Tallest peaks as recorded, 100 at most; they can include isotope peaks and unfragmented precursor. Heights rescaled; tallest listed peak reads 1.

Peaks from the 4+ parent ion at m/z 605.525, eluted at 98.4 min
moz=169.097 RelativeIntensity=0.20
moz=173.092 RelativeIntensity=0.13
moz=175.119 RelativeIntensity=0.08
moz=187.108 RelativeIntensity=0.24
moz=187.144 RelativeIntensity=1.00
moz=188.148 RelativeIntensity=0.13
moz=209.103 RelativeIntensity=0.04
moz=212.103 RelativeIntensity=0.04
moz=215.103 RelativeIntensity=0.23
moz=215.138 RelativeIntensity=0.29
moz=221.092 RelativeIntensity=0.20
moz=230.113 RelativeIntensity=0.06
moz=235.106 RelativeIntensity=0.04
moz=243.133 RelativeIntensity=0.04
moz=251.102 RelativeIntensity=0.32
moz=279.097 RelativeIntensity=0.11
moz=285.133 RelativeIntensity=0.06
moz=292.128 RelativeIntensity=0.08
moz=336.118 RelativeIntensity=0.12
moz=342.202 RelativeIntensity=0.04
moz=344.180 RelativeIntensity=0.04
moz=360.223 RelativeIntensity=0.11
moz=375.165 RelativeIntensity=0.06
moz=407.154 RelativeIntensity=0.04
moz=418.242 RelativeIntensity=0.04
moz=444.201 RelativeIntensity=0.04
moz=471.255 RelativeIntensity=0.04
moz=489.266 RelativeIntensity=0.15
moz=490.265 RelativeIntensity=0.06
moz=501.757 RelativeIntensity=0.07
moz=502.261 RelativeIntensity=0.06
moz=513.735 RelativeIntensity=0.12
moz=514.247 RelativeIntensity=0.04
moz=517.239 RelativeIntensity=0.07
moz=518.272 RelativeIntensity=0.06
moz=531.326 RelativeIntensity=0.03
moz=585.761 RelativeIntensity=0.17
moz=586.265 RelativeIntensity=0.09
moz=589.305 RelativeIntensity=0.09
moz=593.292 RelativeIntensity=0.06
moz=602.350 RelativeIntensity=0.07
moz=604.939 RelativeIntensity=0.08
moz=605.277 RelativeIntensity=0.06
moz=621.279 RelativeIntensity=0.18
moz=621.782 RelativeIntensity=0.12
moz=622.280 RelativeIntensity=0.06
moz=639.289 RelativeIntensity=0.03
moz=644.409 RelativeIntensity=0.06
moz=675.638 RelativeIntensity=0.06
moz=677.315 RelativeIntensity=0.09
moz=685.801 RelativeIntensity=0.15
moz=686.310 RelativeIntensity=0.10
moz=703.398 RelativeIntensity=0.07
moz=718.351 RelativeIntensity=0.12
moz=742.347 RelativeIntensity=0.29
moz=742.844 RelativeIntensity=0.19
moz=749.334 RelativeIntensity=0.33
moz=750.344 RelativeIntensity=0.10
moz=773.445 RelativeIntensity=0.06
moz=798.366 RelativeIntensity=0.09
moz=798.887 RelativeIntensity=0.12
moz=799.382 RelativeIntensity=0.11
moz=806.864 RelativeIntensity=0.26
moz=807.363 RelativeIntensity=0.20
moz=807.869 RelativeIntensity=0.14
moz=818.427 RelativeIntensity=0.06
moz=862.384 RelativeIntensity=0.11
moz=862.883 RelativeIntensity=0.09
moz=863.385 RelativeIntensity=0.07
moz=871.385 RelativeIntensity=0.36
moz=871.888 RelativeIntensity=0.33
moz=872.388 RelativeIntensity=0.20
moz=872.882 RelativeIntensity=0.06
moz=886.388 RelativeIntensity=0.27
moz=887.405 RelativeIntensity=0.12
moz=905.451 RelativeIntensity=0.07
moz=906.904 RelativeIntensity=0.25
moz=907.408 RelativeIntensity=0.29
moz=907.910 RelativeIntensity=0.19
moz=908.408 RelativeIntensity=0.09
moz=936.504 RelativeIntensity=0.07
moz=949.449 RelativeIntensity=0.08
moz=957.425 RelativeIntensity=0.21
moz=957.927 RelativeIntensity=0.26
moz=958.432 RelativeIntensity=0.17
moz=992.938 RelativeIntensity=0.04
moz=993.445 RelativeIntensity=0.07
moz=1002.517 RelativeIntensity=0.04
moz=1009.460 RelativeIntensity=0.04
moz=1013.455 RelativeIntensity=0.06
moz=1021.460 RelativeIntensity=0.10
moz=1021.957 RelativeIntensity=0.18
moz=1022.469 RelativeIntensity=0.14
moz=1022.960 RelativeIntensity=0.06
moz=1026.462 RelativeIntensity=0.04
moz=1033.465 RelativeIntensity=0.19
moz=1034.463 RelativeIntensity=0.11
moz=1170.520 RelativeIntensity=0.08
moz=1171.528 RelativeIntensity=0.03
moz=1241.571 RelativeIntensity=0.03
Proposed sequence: VDYGATAEELEAHFHGC[+57.0215]GSVNR
Conf.: 98%
Matched intensity: 67%
From protein: Polyadenylate-binding protein 2 (PABPN1, Q86U42)
Location: 179-200
Organism: Homo sapiens
Measured neutral mass: 2418.071 Da
Fragment ions: 173.092: int(AT), 175.119: y1, 187.108: a2, 209.103: int(AH), 212.103: int(GAT-H2O), 215.103: b2, 215.138: int(EL-CO), 221.092: int(YG), 230.113: int(GAT), 243.133: int(EL), 251.102: int(DY-CO), 279.097: int(DY), 285.133: int(HF), 292.128: int(YGA), 336.118: int(DYG), 375.165: y7²⁺, 407.154: int(DYGA), 517.239: y9²⁺, 585.761: y10²⁺, 586.265: y10²⁺ 13C, 621.279: y11²⁺, 621.782: y11²⁺ 13C, 622.280: y11²⁺ 13C2, 685.801: y12²⁺, 742.347: y13²⁺, 742.844: y13²⁺ 13C, 749.334: y7, 750.344: y7 13C, 798.366: y14-NH3²⁺, 806.864: y14²⁺, 807.363: y14²⁺ 13C, 807.869: y14²⁺ 13C2, 862.384: y15-H2O²⁺, 862.883: y15-H2O²⁺ 13C, 863.385: y15-H2O²⁺ 13C2, 871.385: y15²⁺, 871.888: y15²⁺ 13C, 872.388: y15²⁺ 13C2, 872.882: y15²⁺ 13C3, 886.388: y8, 906.904: y16²⁺, 907.408: y16²⁺ 13C, 907.910: y16²⁺ 13C2, 908.408: y16²⁺ 13C3, 957.425: y17²⁺, 957.927: y17²⁺ 13C, 958.432: y17²⁺ 13C2, 992.938: y18²⁺, 993.445: y18²⁺ 13C, 1021.460: y19²⁺, 1021.957: y19²⁺ 13C, 1033.465: y9, 1034.463: y9 13C, 1170.520: y10, 1171.528: y10 13C, 1241.571: y11

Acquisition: The sample comes from Homo sapiens. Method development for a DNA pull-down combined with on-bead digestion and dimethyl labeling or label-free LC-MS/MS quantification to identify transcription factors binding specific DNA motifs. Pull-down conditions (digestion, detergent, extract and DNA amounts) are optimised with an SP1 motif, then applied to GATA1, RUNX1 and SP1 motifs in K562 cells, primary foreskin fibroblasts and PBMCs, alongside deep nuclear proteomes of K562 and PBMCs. The sample: strain: K562; treatment: none (nuclear proteome); extract: nuclear extract, FASP digest; method: label-free, SAX fractionation; fraction: SAX pH 4. Fragmentation = HCD.